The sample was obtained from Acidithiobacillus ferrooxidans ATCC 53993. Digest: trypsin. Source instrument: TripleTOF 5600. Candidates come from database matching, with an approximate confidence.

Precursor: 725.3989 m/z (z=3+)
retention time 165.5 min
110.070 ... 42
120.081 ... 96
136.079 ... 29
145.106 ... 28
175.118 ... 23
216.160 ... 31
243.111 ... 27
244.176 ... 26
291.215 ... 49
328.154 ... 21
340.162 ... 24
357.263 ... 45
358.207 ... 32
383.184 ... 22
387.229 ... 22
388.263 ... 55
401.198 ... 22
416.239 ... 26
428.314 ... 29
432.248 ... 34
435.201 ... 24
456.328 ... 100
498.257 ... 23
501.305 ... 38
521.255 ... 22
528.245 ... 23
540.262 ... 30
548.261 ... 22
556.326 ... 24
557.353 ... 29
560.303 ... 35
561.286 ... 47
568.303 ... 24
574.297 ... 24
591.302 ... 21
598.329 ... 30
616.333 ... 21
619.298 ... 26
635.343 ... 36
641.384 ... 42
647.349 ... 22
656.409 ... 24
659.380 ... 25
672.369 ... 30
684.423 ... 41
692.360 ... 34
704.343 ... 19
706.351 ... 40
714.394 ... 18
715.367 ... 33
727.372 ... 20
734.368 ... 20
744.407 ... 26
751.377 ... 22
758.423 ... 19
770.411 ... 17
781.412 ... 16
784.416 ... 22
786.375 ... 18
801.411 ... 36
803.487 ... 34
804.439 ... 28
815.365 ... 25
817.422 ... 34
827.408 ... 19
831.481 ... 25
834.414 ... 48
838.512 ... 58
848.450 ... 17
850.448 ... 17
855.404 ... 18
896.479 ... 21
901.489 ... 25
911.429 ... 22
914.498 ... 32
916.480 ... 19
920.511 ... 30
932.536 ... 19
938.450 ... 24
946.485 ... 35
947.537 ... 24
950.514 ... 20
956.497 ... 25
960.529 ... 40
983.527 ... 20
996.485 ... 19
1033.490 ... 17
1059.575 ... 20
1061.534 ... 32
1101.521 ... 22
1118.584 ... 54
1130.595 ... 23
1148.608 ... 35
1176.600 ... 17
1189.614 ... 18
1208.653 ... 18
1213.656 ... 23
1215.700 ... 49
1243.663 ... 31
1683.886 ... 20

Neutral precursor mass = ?
2173.175 Da, from (m/z − 1.00728) × 3.

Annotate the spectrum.
b3: 456.33
immonium F: 120.08
b7: 838.51
y7: 834.41
b2: 357.26
y6: 706.35
y9: 1061.53
b1: 244.18
y3: 435.20
y1: 175.12
y10-17: 1101.52
y11: 1189.61

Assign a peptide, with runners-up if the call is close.
#1 [iTRAQ4plex]-VIVPLGDFAGNLQASIMER - confident, 99%

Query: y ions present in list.
y1, y3, y6, y7, y9 and y11.